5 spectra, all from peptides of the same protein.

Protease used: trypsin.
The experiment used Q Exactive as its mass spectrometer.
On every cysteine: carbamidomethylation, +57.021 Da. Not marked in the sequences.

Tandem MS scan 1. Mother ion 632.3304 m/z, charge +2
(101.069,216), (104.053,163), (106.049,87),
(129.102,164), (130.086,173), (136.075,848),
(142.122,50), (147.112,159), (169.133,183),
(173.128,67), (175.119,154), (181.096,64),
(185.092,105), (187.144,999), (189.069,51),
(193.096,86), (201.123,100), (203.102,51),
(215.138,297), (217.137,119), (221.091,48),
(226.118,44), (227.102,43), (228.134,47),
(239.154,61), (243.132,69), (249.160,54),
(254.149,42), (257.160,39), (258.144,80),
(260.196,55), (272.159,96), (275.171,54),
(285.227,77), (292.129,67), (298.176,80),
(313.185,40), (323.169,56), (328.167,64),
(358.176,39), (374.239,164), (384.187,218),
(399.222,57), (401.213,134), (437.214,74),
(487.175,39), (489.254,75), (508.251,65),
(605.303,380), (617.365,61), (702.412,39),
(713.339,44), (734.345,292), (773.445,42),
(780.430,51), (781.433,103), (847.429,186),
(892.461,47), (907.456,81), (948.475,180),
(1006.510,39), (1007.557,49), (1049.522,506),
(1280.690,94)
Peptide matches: {"TITTLEGFPER": "99%"}
Fragment matches:
(101.069,216) [n/a], (104.053,163) [n/a], (106.049,87) [n/a],
(129.102,164) [n/a], (130.086,173) [n/a], (136.075,848) [n/a],
(142.122,50) [n/a], (147.112,159) [n/a], (169.133,183) [n/a],
(173.128,67) [n/a], (175.119,154) [y1], (181.096,64) [n/a],
(185.092,105) [internal TT-H2O], (187.144,999) [a2], (189.069,51) [n/a],
(193.096,86) [n/a], (201.123,100) [n/a], (203.102,51) [internal TT],
(215.138,297) [b2], (217.137,119) [n/a], (221.091,48) [n/a],
(226.118,44) [n/a], (227.102,43) [internal PE], (228.134,47) [n/a],
(239.154,61) [n/a], (243.132,69) [internal LE], (249.160,54) [n/a],
(254.149,42) [n/a], (257.160,39) [n/a], (258.144,80) [n/a],
(260.196,55) [n/a], (272.159,96) [n/a], (275.171,54) [n/a],
(285.227,77) [n/a], (292.129,67) [n/a], (298.176,80) [b3-H2O],
(313.185,40) [n/a], (323.169,56) [n/a], (328.167,64) [n/a],
(358.176,39) [n/a], (374.239,164) [n/a], (384.187,218) [y3-NH3],
(399.222,57) [b4-H2O], (401.213,134) [y3], (437.214,74) [n/a],
(487.175,39) [n/a], (489.254,75) [n/a], (508.251,65) [n/a],
(605.303,380) [y5], (617.365,61) [n/a], (702.412,39) [n/a],
(713.339,44) [n/a], (734.345,292) [y6], (773.445,42) [n/a],
(780.430,51) [n/a], (781.433,103) [n/a], (847.429,186) [y7],
(892.461,47) [n/a], (907.456,81) [n/a], (948.475,180) [y8],
(1006.510,39) [n/a], (1007.557,49) [n/a], (1049.522,506) [y9],
(1280.690,94) [n/a]
Likely co-fragmented peptide: LMTVAVPPQNAAGTGIVQK (3+, m/z 632.35): y1 147.11, y2 275.17, y3 374.24, y7 702.41, y8 773.45, y13 1280.69

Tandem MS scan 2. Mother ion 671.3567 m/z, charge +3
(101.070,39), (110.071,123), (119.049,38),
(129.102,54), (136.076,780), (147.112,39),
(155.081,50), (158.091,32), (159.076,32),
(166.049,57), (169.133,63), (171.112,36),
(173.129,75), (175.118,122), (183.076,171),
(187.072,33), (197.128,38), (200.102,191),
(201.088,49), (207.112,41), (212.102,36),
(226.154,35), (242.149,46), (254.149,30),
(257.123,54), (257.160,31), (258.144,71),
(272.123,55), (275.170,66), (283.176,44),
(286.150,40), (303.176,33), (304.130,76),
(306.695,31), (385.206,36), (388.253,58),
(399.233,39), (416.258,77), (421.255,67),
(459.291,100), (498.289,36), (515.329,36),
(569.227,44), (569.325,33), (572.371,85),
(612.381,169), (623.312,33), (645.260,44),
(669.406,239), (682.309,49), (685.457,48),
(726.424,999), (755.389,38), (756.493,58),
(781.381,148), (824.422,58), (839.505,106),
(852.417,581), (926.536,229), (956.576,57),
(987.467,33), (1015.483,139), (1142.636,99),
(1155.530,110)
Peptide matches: {"AVLHSDTGAYASLGGPVLQR": "99%"}
Fragment matches:
(101.070,39) [Q immonium], (110.071,123) [H immonium], (119.049,38) [n/a],
(129.102,54) [n/a], (136.076,780) [Y immonium], (147.112,39) [n/a],
(155.081,50) [internal GP], (158.091,32) [y1-NH3], (159.076,32) [internal TG],
(166.049,57) [n/a], (169.133,63) [internal PV-CO], (171.112,36) [b2],
(173.129,75) [n/a], (175.118,122) [y1], (183.076,171) [n/a],
(187.072,33) [n/a], (197.128,38) [internal PV], (200.102,191) [n/a],
(201.088,49) [n/a], (207.112,41) [n/a], (212.102,36) [internal GGP],
(226.154,35) [n/a], (242.149,46) [internal LQ], (254.149,30) [internal GPV],
(257.123,54) [n/a], (257.160,31) [n/a], (258.144,71) [internal SLG],
(272.123,55) [n/a], (275.170,66) [n/a], (283.176,44) [n/a],
(286.150,40) [y2-NH3], (303.176,33) [y2], (304.130,76) [n/a],
(306.695,31) [y5++], (385.206,36) [n/a], (388.253,58) [n/a],
(399.233,39) [y3-NH3], (416.258,77) [y3], (421.255,67) [b4],
(459.291,100) [n/a], (498.289,36) [n/a], (515.329,36) [y4],
(569.227,44) [n/a], (569.325,33) [n/a], (572.371,85) [n/a],
(612.381,169) [y5], (623.312,33) [b6], (645.260,44) [n/a],
(669.406,239) [y6], (682.309,49) [n/a], (685.457,48) [n/a],
(726.424,999) [y7], (755.389,38) [n/a], (756.493,58) [n/a],
(781.381,148) [b8], (824.422,58) [a9], (839.505,106) [y8],
(852.417,581) [b9], (926.536,229) [y9], (956.576,57) [n/a],
(987.467,33) [n/a], (1015.483,139) [b10], (1142.636,99) [y11-H2O],
(1155.530,110) [b12-H2O]
Likely co-fragmented peptide: AQGEAEAILAIQK (2+, m/z 671.37): y1 147.11, b2 200.10, b3 257.12, y2 275.17, y3 388.25, y4 459.29, y5 572.37, y6 685.46, y7 756.49, y9 956.58

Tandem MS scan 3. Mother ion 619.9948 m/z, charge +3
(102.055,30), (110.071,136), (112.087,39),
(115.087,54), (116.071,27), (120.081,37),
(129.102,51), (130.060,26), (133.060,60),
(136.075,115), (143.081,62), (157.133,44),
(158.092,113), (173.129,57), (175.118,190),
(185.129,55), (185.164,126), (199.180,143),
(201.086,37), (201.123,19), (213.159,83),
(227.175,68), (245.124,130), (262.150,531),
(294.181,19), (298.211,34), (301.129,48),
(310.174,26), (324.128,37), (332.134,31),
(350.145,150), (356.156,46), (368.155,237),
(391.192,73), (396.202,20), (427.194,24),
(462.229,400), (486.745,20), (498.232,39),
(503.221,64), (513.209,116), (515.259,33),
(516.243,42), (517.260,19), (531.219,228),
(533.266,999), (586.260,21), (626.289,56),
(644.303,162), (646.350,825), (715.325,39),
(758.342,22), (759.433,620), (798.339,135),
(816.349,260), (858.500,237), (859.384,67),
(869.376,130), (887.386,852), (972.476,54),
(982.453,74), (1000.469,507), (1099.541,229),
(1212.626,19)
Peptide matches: {"ETHYLGDAIVLIAAESR": "99%"}
Fragment matches:
(102.055,30) [a1], (110.071,136) [H immonium], (112.087,39) [R-NH3 immonium],
(115.087,54) [internal AA-CO], (116.071,27) [n/a], (120.081,37) [n/a],
(129.102,51) [n/a], (130.060,26) [n/a], (133.060,60) [n/a],
(136.075,115) [Y immonium], (143.081,62) [internal AA], (157.133,44) [internal AI-CO],
(158.092,113) [y1-NH3], (173.129,57) [n/a], (175.118,190) [y1],
(185.129,55) [internal AI], (185.164,126) [internal IV-CO], (199.180,143) [internal LI-CO],
(201.086,37) [internal AE], (201.123,19) [n/a], (213.159,83) [internal IV],
(227.175,68) [internal LI], (245.124,130) [y2-NH3], (262.150,531) [y2],
(294.181,19) [n/a], (298.211,34) [internal LIA], (301.129,48) [internal HY],
(310.174,26) [n/a], (324.128,37) [n/a], (332.134,31) [n/a],
(350.145,150) [b3-H2O], (356.156,46) [n/a], (368.155,237) [b3],
(391.192,73) [y3], (396.202,20) [n/a], (427.194,24) [n/a],
(462.229,400) [y4], (486.745,20) [n/a], (498.232,39) [n/a],
(503.221,64) [a4], (513.209,116) [b4-H2O], (515.259,33) [y5-H2O],
(516.243,42) [y5-NH3], (517.260,19) [n/a], (531.219,228) [b4],
(533.266,999) [y5], (586.260,21) [n/a], (626.289,56) [b5-H2O],
(644.303,162) [b5], (646.350,825) [y6], (715.325,39) [n/a],
(758.342,22) [n/a], (759.433,620) [y7], (798.339,135) [b7-H2O],
(816.349,260) [b7], (858.500,237) [y8], (859.384,67) [n/a],
(869.376,130) [b8-H2O], (887.386,852) [b8], (972.476,54) [a9],
(982.453,74) [b9-H2O], (1000.469,507) [b9], (1099.541,229) [b10],
(1212.626,19) [b11]

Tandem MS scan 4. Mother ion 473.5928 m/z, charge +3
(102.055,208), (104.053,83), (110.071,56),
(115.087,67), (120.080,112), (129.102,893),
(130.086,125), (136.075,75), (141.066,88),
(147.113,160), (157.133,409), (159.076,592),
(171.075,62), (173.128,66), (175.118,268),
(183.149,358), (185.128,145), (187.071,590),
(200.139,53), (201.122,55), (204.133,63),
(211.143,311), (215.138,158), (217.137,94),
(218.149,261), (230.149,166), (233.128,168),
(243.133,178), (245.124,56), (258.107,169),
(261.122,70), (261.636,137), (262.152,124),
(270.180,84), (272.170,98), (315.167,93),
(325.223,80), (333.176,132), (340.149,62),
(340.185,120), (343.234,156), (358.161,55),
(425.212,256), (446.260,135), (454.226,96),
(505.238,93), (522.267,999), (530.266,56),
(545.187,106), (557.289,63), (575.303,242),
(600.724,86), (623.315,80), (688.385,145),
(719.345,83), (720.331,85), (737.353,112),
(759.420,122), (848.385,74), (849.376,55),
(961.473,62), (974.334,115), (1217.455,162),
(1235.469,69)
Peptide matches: {"TKLPLENTPYSR": "99%"}
Fragment matches:
(102.055,208) [E immonium], (104.053,83) [n/a], (110.071,56) [n/a],
(115.087,67) [n/a], (120.080,112) [n/a], (129.102,893) [n/a],
(130.086,125) [n/a], (136.075,75) [Y immonium], (141.066,88) [n/a],
(147.113,160) [n/a], (157.133,409) [n/a], (159.076,592) [n/a],
(171.075,62) [n/a], (173.128,66) [n/a], (175.118,268) [y1],
(183.149,358) [n/a], (185.128,145) [n/a], (187.071,590) [n/a],
(200.139,53) [n/a], (201.122,55) [n/a], (204.133,63) [n/a],
(211.143,311) [n/a], (215.138,158) [n/a], (217.137,94) [n/a],
(218.149,261) [n/a], (230.149,166) [b2], (233.128,168) [n/a],
(243.133,178) [n/a], (245.124,56) [y2-NH3], (258.107,169) [n/a],
(261.122,70) [n/a], (261.636,137) [y4++], (262.152,124) [y2],
(270.180,84) [n/a], (272.170,98) [n/a], (315.167,93) [n/a],
(325.223,80) [b3-H2O], (333.176,132) [n/a], (340.149,62) [n/a],
(340.185,120) [internal PLE], (343.234,156) [b3], (358.161,55) [n/a],
(425.212,256) [y3], (446.260,135) [n/a], (454.226,96) [internal PLEN],
(505.238,93) [y4-NH3], (522.267,999) [y4], (530.266,56) [y9-NH3++],
(545.187,106) [n/a], (557.289,63) [n/a], (575.303,242) [n/a],
(600.724,86) [n/a], (623.315,80) [y5], (688.385,145) [n/a],
(719.345,83) [y6-H2O], (720.331,85) [y6-NH3], (737.353,112) [y6],
(759.420,122) [n/a], (848.385,74) [y7-H2O], (849.376,55) [y7-NH3],
(961.473,62) [y8-H2O], (974.334,115) [n/a], (1217.455,162) [n/a],
(1235.469,69) [n/a]
Likely co-fragmented peptide: DAAIELDAK (2+, m/z 473.25): y1 147.11, b2 187.07, y2 218.15, b3 258.11, y3 333.18, y4 446.26, y5 575.30, y6 688.39, y7 759.42

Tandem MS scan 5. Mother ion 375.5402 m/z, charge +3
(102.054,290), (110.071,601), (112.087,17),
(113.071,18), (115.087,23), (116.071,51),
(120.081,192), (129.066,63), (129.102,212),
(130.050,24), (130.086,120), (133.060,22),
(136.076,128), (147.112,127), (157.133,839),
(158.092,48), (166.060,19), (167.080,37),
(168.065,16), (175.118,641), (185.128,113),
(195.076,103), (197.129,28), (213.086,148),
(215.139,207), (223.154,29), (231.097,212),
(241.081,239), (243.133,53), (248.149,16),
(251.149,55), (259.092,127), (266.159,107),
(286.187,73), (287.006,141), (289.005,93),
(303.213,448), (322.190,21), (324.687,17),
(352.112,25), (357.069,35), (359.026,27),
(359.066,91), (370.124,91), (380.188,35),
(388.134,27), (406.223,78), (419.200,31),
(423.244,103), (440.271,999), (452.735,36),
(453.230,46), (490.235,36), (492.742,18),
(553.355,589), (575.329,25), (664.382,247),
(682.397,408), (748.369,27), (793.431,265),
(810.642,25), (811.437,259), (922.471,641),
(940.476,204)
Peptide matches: {"ALEEELHKR": "99%"}
Fragment matches:
(102.054,290) [E immonium], (110.071,601) [H immonium], (112.087,17) [R-NH3 immonium],
(113.071,18) [n/a], (115.087,23) [n/a], (116.071,51) [n/a],
(120.081,192) [n/a], (129.066,63) [n/a], (129.102,212) [n/a],
(130.050,24) [n/a], (130.086,120) [n/a], (133.060,22) [n/a],
(136.076,128) [n/a], (147.112,127) [n/a], (157.133,839) [a2],
(158.092,48) [y1-NH3], (166.060,19) [n/a], (167.080,37) [n/a],
(168.065,16) [n/a], (175.118,641) [y1], (185.128,113) [b2],
(195.076,103) [n/a], (197.129,28) [n/a], (213.086,148) [n/a],
(215.139,207) [internal LE-CO], (223.154,29) [internal LH-CO], (231.097,212) [internal EE-CO],
(241.081,239) [internal EE-H2O], (243.133,53) [internal LE], (248.149,16) [n/a],
(251.149,55) [internal LH], (259.092,127) [internal EE], (266.159,107) [internal HK],
(286.187,73) [y2-NH3], (287.006,141) [n/a], (289.005,93) [n/a],
(303.213,448) [y2], (322.190,21) [n/a], (324.687,17) [n/a],
(352.112,25) [n/a], (357.069,35) [n/a], (359.026,27) [n/a],
(359.066,91) [n/a], (370.124,91) [internal EEE-H2O], (380.188,35) [internal ELH],
(388.134,27) [internal EEE], (406.223,78) [y6++], (419.200,31) [n/a],
(423.244,103) [y3-NH3], (440.271,999) [y3], (452.735,36) [n/a],
(453.230,46) [n/a], (490.235,36) [n/a], (492.742,18) [n/a],
(553.355,589) [y4], (575.329,25) [n/a], (664.382,247) [y5-H2O],
(682.397,408) [y5], (748.369,27) [n/a], (793.431,265) [y6-H2O],
(810.642,25) [n/a], (811.437,259) [y6], (922.471,641) [y7-H2O],
(940.476,204) [y7]

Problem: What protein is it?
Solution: Selenium-dependent molybdenum hydroxylase 1 (HMPREF9195_00863, A0AA87NTT9, Treponema medium).

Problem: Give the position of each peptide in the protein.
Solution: TITTLEGFPER (78-88), ETHYLGDAIVLIAAESR (262-278), AVLHSDTGAYASLGGPVLQR (468-487), ALEEELHKR (690-698), TKLPLENTPYSR (869-880).

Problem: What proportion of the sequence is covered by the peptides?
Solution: The coverage comes to 69 of 882 residues, or 8%.